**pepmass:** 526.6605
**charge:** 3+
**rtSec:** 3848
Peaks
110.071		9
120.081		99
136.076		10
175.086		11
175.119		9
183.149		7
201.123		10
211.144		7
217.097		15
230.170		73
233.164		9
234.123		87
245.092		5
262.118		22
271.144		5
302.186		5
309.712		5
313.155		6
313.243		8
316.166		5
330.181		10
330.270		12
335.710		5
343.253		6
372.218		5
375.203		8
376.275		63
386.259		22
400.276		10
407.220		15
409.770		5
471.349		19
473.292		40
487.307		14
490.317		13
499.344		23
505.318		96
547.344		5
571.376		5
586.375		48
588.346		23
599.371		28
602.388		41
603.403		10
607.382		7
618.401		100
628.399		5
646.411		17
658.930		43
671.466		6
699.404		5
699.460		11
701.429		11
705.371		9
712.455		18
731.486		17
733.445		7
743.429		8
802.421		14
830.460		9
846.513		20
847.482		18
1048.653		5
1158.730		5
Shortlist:
1) NFLK[TMT6plex]DLLEK[TMT6plex] - 0.99
Elemental formula: C68[13C]8H126N14[15N]2O19 | Monoisotopic mass: 1576.9594 Da | Matched intensity: 66% | Bonds covered: 7 of 8 | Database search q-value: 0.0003 | Protein: Calbindin (Calb1, P12658) | Organism: Mus musculus | Observed mass: 1576.960 Da
Ion assignments: 120.081 imm. F, 230.170 tag ion, 234.123 a2, 245.092 b2-NH3, 262.118 b2, 375.203 b3, 376.275 y1, 471.349 int LK[TMT6plex], 473.292 int K[TMT6plex]D, 487.307 y2-H2O, 505.318 y2, 586.375 int LK[TMT6plex]D, 602.388 y6^2, 618.401 y3, 658.930 y7^2, 699.460 int LK[TMT6plex]DL, 731.486 y4, 733.445 int FLK[TMT6plex]D, 830.460 b5-NH3, 846.513 y5, 847.482 b5

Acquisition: Derived from Mus musculus. Experimental condition: strain: C57BL/6N; sex: male and female mixed in TMT set. The enzyme used for digestion was trypsin. Spectra were recorded on Orbitrap Exploris 240 using HCD fragmentation.